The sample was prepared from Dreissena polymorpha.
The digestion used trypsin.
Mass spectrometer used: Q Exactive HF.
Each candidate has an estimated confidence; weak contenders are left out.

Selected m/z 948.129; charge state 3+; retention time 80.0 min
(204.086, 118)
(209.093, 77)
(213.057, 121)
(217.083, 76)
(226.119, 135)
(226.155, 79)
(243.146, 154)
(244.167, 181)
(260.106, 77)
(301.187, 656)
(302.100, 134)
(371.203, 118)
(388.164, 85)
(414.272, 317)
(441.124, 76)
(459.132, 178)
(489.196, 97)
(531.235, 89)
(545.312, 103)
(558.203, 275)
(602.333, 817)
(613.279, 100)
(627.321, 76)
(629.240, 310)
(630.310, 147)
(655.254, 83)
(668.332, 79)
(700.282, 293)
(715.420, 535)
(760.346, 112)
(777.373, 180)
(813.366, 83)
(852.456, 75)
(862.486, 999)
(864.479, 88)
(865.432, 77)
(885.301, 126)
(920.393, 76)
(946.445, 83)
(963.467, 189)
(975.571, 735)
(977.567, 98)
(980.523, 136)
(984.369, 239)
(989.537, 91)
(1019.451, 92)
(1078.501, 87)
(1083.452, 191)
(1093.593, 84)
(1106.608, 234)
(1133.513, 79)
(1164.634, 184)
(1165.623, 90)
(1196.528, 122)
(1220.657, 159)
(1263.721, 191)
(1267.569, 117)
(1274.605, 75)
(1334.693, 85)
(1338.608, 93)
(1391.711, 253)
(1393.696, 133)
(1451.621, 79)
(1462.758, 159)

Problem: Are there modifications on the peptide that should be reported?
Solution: Yes. Mods: carbamidomethylation on C4.

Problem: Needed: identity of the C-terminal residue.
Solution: That is lysine (K).

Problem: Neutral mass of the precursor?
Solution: The neutral mass is 2841.365 Da, from (m/z − 1.00728) × 3.

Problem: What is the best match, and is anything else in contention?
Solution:
1) NKQC(+57.02)VFSVDTSNAGNNMLFIGMIGPK | 99%

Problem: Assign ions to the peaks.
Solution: 244.17 y2 | 301.19 y3 | 414.27 y4 | 545.31 y5 | 602.33 y6 | 715.42 y7 | 862.49 y8 | 975.57 y9 | 1106.61 y10 | 1220.66 y11 | 1334.69 y12 | 1391.71 y13 | 1462.76 y14 | 243.15 b2 | 371.20 b3 | 531.24 b4 | 630.31 b5 | 777.37 b6 | 963.47 b8 | 1078.50 b9 | 226.16 y2-H2O | 226.12 b2-NH3 | 613.28 b5-NH3 | 760.35 b6-NH3 | 946.45 b8-NH3 | 217.08 DT internal | 260.11 C(+57.02)V internal | 388.16 QC(+57.02)V internal